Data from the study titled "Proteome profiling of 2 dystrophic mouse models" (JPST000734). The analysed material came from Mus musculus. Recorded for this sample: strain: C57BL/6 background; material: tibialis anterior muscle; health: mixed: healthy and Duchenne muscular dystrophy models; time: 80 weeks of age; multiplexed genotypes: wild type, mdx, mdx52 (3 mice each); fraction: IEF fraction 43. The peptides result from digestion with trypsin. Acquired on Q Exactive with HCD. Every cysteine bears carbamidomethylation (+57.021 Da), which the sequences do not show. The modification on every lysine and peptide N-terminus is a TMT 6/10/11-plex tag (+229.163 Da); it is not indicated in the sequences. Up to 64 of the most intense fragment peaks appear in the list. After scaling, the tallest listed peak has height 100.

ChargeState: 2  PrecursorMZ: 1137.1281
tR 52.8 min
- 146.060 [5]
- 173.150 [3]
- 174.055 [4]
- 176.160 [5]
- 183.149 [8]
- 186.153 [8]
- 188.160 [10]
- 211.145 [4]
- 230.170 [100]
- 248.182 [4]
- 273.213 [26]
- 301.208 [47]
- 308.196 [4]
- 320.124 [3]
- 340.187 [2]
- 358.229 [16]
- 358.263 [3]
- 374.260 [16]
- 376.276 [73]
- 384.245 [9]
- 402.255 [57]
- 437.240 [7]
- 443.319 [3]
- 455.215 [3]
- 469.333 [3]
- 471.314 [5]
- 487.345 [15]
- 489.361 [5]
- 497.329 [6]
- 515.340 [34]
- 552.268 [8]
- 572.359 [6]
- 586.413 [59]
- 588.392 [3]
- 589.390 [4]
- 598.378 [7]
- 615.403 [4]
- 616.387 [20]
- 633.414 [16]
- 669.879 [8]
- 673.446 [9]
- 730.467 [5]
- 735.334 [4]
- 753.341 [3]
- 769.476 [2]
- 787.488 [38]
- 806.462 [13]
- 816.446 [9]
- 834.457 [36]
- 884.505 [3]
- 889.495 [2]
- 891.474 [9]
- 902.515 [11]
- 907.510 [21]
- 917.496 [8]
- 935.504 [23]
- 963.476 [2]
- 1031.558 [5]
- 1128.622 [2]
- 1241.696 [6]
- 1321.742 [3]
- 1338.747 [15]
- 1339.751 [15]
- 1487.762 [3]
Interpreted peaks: 183.15 -> int. PL-CO, 211.15 -> int. PL, 230.17 -> cleaved tag, 273.21 -> a1, 301.21 -> b1, 308.20 -> int. PPL, 320.12 -> int. TW(diox), 340.19 -> int. PLE, 358.26 -> y1-H2O, 374.26 -> a2, 376.28 -> y1, 384.25 -> b2-H2O, 402.26 -> b2, 437.24 -> int. PPLE, 455.22 -> int. PLED, 487.35 -> a3, 489.36 -> y2, 497.33 -> b3-H2O, 515.34 -> b3, 552.27 -> int. PPLED, 586.41 -> y3, 588.39 -> a4, 598.38 -> b4-H2O, 616.39 -> b4, 669.88 -> y11++, 673.45 -> y4, 730.47 -> y5, 769.48 -> y6-H2O, 787.49 -> y6, 806.46 -> a5, 816.45 -> b5-H2O, 834.46 -> b5, 884.51 -> y7-H2O, 902.52 -> y7, 907.51 -> a6, 917.50 -> b6-H2O, 935.50 -> b6, 1031.56 -> y8, 1128.62 -> p-NH3++, 1241.70 -> y10, 1338.75 -> y11, 1339.75 -> y11 iso1
Plausible peptides:
  ATLTW(diox)TPPLEDGGSPIK: 90%
Modified residues: dioxidation on W5
Monoisotopic mass: 2272.2357 Da
Explained intensity: 86%
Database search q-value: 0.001
Protein: Titin (Ttn, A2ASS6)
Measured neutral mass: 2272.242 Da
Residues whose order the peaks leave open: P8-L9